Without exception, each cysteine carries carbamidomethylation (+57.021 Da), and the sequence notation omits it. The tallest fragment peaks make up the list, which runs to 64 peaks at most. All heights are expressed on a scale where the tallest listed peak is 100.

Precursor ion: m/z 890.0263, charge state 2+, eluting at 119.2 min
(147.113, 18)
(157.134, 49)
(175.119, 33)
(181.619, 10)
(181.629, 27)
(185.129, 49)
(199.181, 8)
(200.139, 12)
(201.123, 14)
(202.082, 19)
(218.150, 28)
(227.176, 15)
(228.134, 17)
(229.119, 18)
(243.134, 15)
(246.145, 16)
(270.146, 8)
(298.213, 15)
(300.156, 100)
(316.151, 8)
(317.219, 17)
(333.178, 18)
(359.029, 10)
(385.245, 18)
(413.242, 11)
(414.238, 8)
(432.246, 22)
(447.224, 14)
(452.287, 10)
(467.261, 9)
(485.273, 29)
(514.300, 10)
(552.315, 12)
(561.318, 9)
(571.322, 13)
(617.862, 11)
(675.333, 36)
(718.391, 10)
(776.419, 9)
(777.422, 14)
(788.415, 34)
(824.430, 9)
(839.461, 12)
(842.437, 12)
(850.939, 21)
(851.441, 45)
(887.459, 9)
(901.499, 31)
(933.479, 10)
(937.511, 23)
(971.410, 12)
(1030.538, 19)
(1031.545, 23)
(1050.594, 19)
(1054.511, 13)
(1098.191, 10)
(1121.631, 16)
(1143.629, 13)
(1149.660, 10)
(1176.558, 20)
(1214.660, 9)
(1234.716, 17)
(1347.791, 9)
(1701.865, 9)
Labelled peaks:
246.15  y2 +NL
333.18  y3 +S
432.25  y4 +V
1143.63  y12
185.13  b2 +IA
298.21  b3 +I
452.29  b5 +PG
1121.63  b13
1234.72  b14 +L
1347.79  b15 +L
228.13  y2-H2O
229.12  y2-NH3
316.15  y3-NH3
414.24  y4-H2O
157.13  a2
467.26  PGLAGA internal
ID: IAIPGLAGAGNSVLLVSNL (0.99)
Elemental formula: C80H139N21O24 | Precursor mass error: +4.4 ppm | Cleavages seen: 9 of 18 | Peptide ends: one end was not made by the enzyme | Residues whose order the peaks leave open: I1-A2, P4-G5, L6-A7, G8-V13, N18-L19

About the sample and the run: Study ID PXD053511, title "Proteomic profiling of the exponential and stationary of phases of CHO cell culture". Taxon: Cricetulus griseus. Sample conditions: strain: CHO-K1GS (non-antibody producing); material: cell pellet; medium: CD FortiCHO with 4 mM L-glutamine; treatment: cycloheximide before harvest; dose: 100 µg/ml for 5 min; time: 96 h (exponential phase). The peptides result from digestion with trypsin. Which instrument and fragmentation? Orbitrap Eclipse and HCD.